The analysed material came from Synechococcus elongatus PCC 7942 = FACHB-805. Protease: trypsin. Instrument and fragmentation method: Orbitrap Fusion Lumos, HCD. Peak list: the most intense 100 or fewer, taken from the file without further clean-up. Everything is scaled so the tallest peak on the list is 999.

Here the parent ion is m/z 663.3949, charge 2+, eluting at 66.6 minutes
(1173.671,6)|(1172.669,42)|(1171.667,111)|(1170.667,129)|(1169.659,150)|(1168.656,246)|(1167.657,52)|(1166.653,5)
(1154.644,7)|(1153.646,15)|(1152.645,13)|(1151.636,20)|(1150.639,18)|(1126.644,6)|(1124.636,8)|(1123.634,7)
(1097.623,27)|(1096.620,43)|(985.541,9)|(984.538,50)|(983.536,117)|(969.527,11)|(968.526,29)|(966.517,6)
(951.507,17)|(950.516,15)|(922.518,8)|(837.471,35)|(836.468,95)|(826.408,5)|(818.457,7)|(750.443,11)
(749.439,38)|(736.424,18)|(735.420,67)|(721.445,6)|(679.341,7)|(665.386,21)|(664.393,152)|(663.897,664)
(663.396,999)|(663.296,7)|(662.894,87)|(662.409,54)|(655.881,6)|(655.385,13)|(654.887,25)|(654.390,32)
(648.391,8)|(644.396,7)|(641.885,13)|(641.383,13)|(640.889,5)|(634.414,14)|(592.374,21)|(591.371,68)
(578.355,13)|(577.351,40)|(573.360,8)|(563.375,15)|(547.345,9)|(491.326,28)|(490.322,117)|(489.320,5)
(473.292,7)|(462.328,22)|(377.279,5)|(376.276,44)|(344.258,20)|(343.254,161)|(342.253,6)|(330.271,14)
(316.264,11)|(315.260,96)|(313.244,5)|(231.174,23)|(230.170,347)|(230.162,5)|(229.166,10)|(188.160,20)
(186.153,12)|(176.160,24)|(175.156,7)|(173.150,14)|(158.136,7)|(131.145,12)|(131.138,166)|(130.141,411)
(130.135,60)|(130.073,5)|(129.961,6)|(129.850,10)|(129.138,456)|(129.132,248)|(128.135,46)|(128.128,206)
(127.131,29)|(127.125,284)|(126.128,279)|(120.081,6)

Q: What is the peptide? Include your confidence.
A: (tmt)-LFTASSNK(tmt)
How sure: confident

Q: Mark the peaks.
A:
m/z 376.276: y1 +K(tmt)
m/z 577.351: y3 +SN
m/z 735.420: y5 +AS
m/z 983.536: y7 +FT
m/z 343.254: b1 +(tmt)-L
m/z 490.322: b2 +F
m/z 591.371: b3 +T
m/z 749.439: b5 +AS
m/z 836.468: b6 +S
m/z 950.516: b7 +N
m/z 473.292: y2-NH3
m/z 966.517: y7-NH3
m/z 573.360: b3-H2O
m/z 644.396: b4-H2O
m/z 818.457: b6-H2O
m/z 315.260: a1
m/z 462.328: a2
m/z 563.375: a3
m/z 721.445: a5
m/z 922.518: a7
m/z 654.390: p-H2O(2+)
m/z 663.396: p(2+)
m/z 120.081: imm(F)
m/z 230.170: tag ion
m/z 126.128: reporter ion
m/z 127.125: reporter ion
m/z 127.131: reporter ion
m/z 128.128: reporter ion
m/z 128.135: reporter ion
m/z 129.132: reporter ion
m/z 129.138: reporter ion
m/z 130.135: reporter ion
m/z 130.141: reporter ion
m/z 131.138: reporter ion
m/z 131.145: reporter ion
m/z 231.174: tag ion M+1
m/z 316.264: a1 M+1
m/z 344.258: b1 M+1
m/z 377.279: y1 M+1
m/z 491.326: b2 M+1
m/z 578.355: y3 M+1
m/z 592.374: b3 M+1
m/z 654.887: p-H2O(2+) M+1
m/z 655.385: p-H2O(2+) M+2
m/z 655.881: p-H2O(2+) M+3
m/z 663.897: p(2+) M+1
m/z 664.393: p(2+) M+2
m/z 736.424: y5 M+1
m/z 750.443: b5 M+1
m/z 837.471: b6 M+1
m/z 951.507: b7 M+1
m/z 984.538: y7 M+1
m/z 985.541: y7 M+2

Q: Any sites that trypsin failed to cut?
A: Missed sites: 0.

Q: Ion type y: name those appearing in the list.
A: y1, y3, y5 and y7.

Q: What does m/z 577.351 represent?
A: Peak at m/z 577.351, assigned y3: the last 3 residues (SNK), charge 1+.